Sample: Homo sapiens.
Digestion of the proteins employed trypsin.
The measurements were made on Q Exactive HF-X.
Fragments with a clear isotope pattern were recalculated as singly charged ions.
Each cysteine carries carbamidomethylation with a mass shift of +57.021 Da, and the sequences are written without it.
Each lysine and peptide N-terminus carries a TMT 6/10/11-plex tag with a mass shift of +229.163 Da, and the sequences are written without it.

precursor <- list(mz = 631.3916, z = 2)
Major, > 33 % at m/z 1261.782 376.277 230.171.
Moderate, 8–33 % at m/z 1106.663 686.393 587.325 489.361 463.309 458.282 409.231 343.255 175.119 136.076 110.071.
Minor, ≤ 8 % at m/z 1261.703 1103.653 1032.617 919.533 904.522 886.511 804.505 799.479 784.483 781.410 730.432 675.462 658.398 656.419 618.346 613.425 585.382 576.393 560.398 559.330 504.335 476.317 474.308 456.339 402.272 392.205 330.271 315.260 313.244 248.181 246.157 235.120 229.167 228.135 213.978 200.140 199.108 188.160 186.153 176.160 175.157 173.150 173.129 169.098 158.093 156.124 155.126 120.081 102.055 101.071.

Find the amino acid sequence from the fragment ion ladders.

The precursor m/z of 631.3916 at charge 2+ translates to a neutral mass of 1260.769 Da.

Reading from the C-terminal end, the y series starts at water plus a proton (19.018):
y1 376.277: +357.259 = K(+229.16)
y2 463.309: +87.032 = S
y3 576.393: +113.084 = L/I
y4 675.462: +99.069 = V
y5 804.505: +129.043 = E
y6 919.533: +115.028 = D
What remains between the final y ion and the whole peptide (MH+)? 342.24 = L/I with the terminal +229.16

Starting from a proton (1.007), the b series reads from the N-terminus:
b1 343.255: +342.248 = L/I with the terminal +229.16
b2 458.282: +115.027 = D
b3 587.325: +129.043 = E
b4 686.393: +99.068 = V
b5 799.479: +113.086 = L/I
b6 886.511: +87.032 = S
From the final b ion to the full peptide (MH+, water subtracted): 357.25 = K(+229.16)

The peptide comes out as LDEVISK, calculated mass 1260.769 Da. Caveat: nothing in these steps tells L from I.

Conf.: very high, 99%
Interpreted peaks: 230.171 [whole tag], 376.277 [y1], 1261.782 [precursor], 458.282 [b2], 587.325 [b3], 463.309 [y2], 686.393 [b4], 343.255 [b1], 315.260 [a1], 576.393 [y3], 799.479 [b5], 804.505 [y5], 675.462 [y4], 919.533 [y6], 559.330 [a3], 658.398 [a4], 102.055 [immonium E], 886.511 [b6]